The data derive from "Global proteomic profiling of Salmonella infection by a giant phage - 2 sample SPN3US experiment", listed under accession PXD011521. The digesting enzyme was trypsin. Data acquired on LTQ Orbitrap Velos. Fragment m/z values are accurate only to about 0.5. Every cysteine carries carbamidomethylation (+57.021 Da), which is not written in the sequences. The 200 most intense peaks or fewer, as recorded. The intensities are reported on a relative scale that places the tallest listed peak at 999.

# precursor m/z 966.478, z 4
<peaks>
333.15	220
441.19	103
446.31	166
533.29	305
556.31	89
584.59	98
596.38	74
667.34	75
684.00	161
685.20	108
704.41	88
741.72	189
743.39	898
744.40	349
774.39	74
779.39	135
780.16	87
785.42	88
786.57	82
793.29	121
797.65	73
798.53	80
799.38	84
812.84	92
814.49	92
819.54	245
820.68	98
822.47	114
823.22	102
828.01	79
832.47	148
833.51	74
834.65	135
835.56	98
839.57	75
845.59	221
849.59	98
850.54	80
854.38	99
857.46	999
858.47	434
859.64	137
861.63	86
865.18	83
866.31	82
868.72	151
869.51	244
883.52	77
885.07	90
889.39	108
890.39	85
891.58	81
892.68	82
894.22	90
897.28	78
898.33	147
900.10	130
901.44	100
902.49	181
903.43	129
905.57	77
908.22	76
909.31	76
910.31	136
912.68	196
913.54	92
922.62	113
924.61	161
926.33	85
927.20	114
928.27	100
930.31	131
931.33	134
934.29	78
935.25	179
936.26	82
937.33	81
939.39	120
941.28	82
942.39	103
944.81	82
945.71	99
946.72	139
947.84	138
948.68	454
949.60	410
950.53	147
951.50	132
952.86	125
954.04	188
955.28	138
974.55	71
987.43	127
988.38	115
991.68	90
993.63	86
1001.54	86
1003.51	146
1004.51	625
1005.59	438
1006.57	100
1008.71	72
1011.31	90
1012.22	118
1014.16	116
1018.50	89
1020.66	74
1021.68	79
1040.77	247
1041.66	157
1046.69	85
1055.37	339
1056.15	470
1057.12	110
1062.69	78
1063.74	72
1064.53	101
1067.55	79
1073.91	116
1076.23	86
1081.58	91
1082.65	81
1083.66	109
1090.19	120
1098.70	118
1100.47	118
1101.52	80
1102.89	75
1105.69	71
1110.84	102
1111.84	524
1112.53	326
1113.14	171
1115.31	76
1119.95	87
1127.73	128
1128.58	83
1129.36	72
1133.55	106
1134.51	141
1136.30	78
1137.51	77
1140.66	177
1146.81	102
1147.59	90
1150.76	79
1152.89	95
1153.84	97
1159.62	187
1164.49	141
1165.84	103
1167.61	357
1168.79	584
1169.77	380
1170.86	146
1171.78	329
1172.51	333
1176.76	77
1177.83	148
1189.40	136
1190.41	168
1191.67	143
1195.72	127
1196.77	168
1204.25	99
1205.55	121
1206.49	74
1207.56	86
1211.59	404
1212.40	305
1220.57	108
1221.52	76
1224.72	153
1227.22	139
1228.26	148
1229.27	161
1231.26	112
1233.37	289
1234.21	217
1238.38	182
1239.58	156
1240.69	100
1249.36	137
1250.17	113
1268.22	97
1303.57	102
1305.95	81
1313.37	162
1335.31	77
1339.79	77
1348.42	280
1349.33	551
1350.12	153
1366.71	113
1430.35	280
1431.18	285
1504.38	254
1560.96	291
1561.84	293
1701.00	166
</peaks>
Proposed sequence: ALGIAGIFGGEHSGVN[+0.9840]GETQNVLLECAYFNPLSITGR (0.60) or something else (0.40)
Annotation: 333.15 (y(3)), 446.31 (y(4)), 533.29 (y(5)), 596.38 (b(7)), 684.00 (b(15)++), 743.39 (y(7) or b(8)), 834.65 (b(18)++), 857.46 (y(8) or b(10)), 885.07 (b(19)++), 948.68 (b(20)++), 1004.51 (y(9)), 1005.59 (y(9) 13C), 1055.37 (b(22)++), 1098.70 (y(19)++), 1111.84 (b(23)++), 1167.61 (y(10)), 1168.79 (b(24)++), 1191.67 (y(21)++), 1220.57 (y(11)-H2O), 1221.52 (y(11)-H2O 13C), 1233.37 (b(25)++), 1249.36 (y(22)++), 1313.37 (b(26)++), 1339.79 (b(27)-H2O++), 1366.71 (b(15)), 1430.35 (b(28)++ or y(26)-H2O++), 1560.96 (y(29)++ or b(30)++)